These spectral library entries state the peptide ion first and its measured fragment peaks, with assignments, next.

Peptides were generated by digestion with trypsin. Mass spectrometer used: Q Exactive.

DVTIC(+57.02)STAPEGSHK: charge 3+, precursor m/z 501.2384
101.070:47
102.056:24 imm(E)
110.072:130 imm(H)
116.017:30
120.081:73
127.087:95
129.103:134 y1-18
130.087:53 y1-17
131.119:38
133.044:204 imm(C(cam))
142.087:136
147.113:55 y1
157.061:53
157.134:99
169.098:60 internal-AP
175.120:62
187.108:999 a2
187.145:439 internal-TI-28
199.108:29 internal-PE-28
215.104:166 b2
215.139:73 internal-TI
219.150:22
220.075:49 internal-C(+57.02)S-28
227.104:23 internal-PE
230.060:29 internal-C(+57.02)S-18
248.071:43 internal-C(+57.02)S
266.162:54 y2-18
274.124:24 internal-IC(+57.02)
282.120:31 internal-GSH
284.173:90 y2
285.229:28
298.141:97 b3-18
300.132:23
311.146:27
313.097:48
316.152:59 b3
331.109:97 internal-C(+57.02)ST-18
341.146:30
349.118:46 internal-C(+57.02)ST
371.204:22 y3
375.171:31 internal-TIC(+57.02)
405.109:40
410.222:31
428.227:126 y4
449.190:33
480.222:41
499.301:85
508.216:72 internal-PEGSH
526.228:83
539.262:45 y5-18
557.271:60 y5
598.370:26
636.312:117 y6-18
654.323:522 y6
713.398:41
725.358:109 y7
754.376:24
815.324:30
816.326:62
826.410:99 y8
913.439:104 y9
1055.467:22 y10-18
1056.456:24
1073.472:170 y10
How sure: very high, 99%

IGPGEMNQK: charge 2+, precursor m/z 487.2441
101.072:62 imm(Q)
102.056:72 imm(E)
104.054:33 imm(M)
110.072:72
113.071:26
115.087:27
120.081:35
127.087:238
128.107:56
129.066:25
129.103:467 y1-18
130.087:127 y1-17
136.076:316
141.103:44
143.118:114 a2
147.113:150 y1
151.085:27
155.082:270
158.092:46
159.077:27
171.113:118 b2
173.129:104
175.120:213
186.124:25
188.069:37
201.124:33
211.105:128
212.104:35 internal-GPG
226.082:25
237.122:70
240.135:49
246.089:35
257.162:60 y2-18
258.145:128 y2-17
263.138:53
272.135:72
275.172:49 y2
284.125:174 internal-PGE
323.136:27
337.154:39
341.149:29 internal-GPGE
355.163:68
358.174:999
360.190:86
389.213:114 y3
395.203:35
402.691:45
432.158:46 internal-GEMN
444.160:95
449.194:98
449.450:24
503.226:31 y4-17
520.260:201 y4
560.210:29
612.257:193
649.299:64 y5
689.294:57 y6-17
706.321:574 y6
775.317:135
803.371:541 y7
842.376:32 y8-18
860.389:184 y8
862.416:31
876.363:33
How sure: very high, 99%

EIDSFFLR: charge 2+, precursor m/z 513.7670
101.072:43
102.056:198 a1
105.691:29
110.071:77
112.040:57
120.081:860 imm(F)
129.066:328
129.102:48
136.076:43
156.112:30
158.092:41 y1-17
160.961:33
170.117:59
175.072:158
175.119:581 y1
191.822:29
197.129:735
201.124:60
207.114:96 internal-SF-28
215.139:802 a2
225.124:174 b2-18
233.164:98 internal-FL-28
235.110:54 internal-SF
261.161:54 internal-FL
267.150:50
271.177:129 y2-17
288.203:255 y2
304.130:37
332.123:85 internal-DSF-18
350.137:49 internal-DSF
354.184:40
405.120:33
409.170:44
418.245:93 y3-17
427.183:61 b4-18
435.274:529 y3
500.179:42
582.344:514 y4
669.372:569 y5
784.399:999 y6
785.538:46
1020.069:58
How sure: very high, 99%

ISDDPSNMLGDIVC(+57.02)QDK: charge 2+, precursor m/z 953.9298
104.053:94 imm(M)
110.072:114
116.071:57
129.103:195 y1-18
130.087:141 y1-17
133.043:76 imm(C(cam))
136.076:161
147.113:215 y1
157.098:82 internal-PS-28
159.092:242
173.129:183 a2
175.119:86
178.065:83
183.113:72 b2-18
185.092:159 internal-PS
201.124:173 b2
202.083:75 internal-SN
203.067:72 internal-SD
262.140:201 y2
281.126:138 internal-PSN-18
284.125:77
286.140:167 internal-LGD
289.097:118 internal-C(+57.02)Q
298.141:68 b3-18
299.137:363 internal-PSN
303.176:87
307.144:93
315.112:72
315.168:59
318.095:231 internal-SDD
333.123:206
348.192:69
354.178:100
371.231:63
372.188:164 y3-18
373.170:210 y3-17
385.211:104 internal-GDIV
390.199:165 y3
394.177:170
402.183:57
404.126:191 internal-C(+57.02)QD
415.147:70 internal-SDDP
430.178:280 internal-PSNM
530.304:61
533.205:157 y4-17
550.230:999 y4
570.343:59
649.297:428 y5
651.309:83
667.357:96
715.307:107
762.386:330 y6
780.437:93
877.405:110 y7
934.433:874 y8
1047.515:796 y9
1092.499:123
1178.536:103
1191.571:98
1292.594:71 y11
1320.597:87
1380.628:85
1391.665:168
1462.684:87
How sure: very high, 99%

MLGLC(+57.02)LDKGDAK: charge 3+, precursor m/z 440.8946
104.053:999 imm(M)
116.017:35
129.103:740 y1-18
130.087:310 y1-17
131.119:28
133.043:619 imm(C(cam))
135.039:24
136.076:126
141.102:28
143.118:725 internal-LG-28
147.113:358 y1
155.118:48
171.113:204 internal-LG
172.116:838
183.113:31
199.107:23
200.140:104 y2-18
201.124:401 y2-17
217.137:952 a2
218.151:616 y2
226.119:96
226.155:27
227.103:54
229.119:160 internal-LD
240.134:86
244.166:157
245.132:70 b2
274.123:138 internal-LC(+57.02)
283.140:32
298.140:94
301.152:88 internal-DKG
315.205:83
331.143:201 internal-GLC(+57.02)
353.220:29
372.186:84 y4-18
389.150:165 internal-C(+57.02)LD
390.201:219 y4
416.177:104 internal-DKGD
443.321:32
444.230:26 internal-LGLC(+57.02)
487.251:87
491.248:376
500.281:30 y5-18
510.268:39 y9^2
518.296:311 y5
529.259:52
538.774:48 y10^2
541.299:149
600.295:31
605.302:25
615.302:30 y6-18
633.320:310 y6
640.496:22
654.383:62
669.352:24
689.186:24
689.293:212
709.724:25
746.406:259 y7
803.379:26 b7
859.400:54
888.420:27 y8-18
906.436:639 y8
908.429:43
How sure: very high, 99%